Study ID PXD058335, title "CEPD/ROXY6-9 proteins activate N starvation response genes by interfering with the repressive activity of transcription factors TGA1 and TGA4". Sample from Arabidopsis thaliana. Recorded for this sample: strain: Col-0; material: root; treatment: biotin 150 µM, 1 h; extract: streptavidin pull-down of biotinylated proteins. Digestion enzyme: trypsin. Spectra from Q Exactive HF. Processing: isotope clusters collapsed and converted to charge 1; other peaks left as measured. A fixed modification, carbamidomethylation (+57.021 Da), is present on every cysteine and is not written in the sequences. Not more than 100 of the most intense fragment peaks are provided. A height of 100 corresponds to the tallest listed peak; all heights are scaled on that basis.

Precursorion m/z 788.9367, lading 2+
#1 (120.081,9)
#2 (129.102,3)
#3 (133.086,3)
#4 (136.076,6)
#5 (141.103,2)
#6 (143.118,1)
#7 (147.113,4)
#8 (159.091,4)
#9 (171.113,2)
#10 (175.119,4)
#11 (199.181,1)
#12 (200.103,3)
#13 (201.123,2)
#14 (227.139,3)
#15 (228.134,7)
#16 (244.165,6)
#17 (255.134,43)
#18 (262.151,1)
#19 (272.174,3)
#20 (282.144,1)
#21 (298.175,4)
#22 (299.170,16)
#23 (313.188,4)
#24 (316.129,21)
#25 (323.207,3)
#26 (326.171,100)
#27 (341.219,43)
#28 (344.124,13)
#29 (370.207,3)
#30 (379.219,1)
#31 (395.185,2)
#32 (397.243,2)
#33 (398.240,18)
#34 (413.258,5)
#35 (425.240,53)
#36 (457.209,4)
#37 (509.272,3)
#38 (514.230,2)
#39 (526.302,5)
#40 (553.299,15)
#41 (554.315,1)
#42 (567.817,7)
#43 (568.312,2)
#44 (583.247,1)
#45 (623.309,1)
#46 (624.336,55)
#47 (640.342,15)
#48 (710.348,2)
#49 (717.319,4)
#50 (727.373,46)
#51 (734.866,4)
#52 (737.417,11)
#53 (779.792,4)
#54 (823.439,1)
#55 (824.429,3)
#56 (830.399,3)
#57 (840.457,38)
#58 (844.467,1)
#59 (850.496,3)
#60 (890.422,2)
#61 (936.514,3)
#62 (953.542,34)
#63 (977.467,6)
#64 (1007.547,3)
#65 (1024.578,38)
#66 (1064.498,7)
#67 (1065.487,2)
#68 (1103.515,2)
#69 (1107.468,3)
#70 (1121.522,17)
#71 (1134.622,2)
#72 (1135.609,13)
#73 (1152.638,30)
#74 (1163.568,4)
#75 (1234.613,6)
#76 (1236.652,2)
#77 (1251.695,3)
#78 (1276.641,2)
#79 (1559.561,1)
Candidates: no reliable match